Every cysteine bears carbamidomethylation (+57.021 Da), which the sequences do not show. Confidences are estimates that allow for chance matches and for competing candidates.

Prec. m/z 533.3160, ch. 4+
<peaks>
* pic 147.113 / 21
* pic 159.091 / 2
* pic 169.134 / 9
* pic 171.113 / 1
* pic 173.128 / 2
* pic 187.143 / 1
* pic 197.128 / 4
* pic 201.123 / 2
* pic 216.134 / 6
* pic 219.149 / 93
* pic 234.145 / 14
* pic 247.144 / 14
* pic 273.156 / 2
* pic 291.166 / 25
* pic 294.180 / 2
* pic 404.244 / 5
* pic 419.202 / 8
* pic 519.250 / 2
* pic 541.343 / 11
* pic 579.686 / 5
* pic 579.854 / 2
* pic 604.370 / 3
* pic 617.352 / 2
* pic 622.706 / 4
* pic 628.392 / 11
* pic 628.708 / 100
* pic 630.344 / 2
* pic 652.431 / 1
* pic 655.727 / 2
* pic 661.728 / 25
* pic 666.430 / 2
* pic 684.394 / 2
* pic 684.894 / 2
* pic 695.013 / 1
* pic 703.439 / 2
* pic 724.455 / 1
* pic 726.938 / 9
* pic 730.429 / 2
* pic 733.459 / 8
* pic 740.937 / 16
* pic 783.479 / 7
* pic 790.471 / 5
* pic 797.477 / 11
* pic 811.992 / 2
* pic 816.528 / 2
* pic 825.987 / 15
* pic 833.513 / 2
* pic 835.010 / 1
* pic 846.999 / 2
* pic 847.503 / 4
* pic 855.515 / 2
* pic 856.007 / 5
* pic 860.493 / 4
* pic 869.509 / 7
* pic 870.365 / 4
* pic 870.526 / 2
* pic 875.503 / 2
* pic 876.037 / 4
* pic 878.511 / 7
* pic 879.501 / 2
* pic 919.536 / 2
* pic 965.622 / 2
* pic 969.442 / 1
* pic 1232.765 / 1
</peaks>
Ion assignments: 147.113 -> y1; 169.134 -> int(PV-CO); 171.113 -> int(IG); 173.128 -> int(SL-CO); 197.128 -> int(PV); 201.123 -> int(SL); 216.134 -> y2-H2O; 219.149 -> a2; 234.145 -> y2; 247.144 -> b2; 273.156 -> y3-H2O; 291.166 -> y3; 419.202 -> int(FDR); 541.343 -> y15+++; 579.686 -> y16+++; 604.370 -> y6; 628.392 -> y12++; 628.708 -> y17+++; 661.728 -> y18+++; 703.439 -> y7; 724.455 -> y14-H2O++; 733.459 -> y14++; 816.528 -> y8
Top candidate: FVFDRPLPVSRLVSLIGSK, probability 99%
PTMs: none
Precursor mass error: -0.6 ppm
Protein: Proteasome subunit alpha type-1 (PSMA1, P25786)
Residues: 97-115
Neutral mass: 2129.235 Da
Residues whose order the peaks leave open: P6-L7, P8-R11, S14-I16

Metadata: Sampled organism(s): Homo sapiens. Sample details: material: high-grade serous ovarian tumour tissue; clinical group: high-grade serous ovarian cancer. Proteins were proteolysed with trypsin. Fragmentation was done with HCD.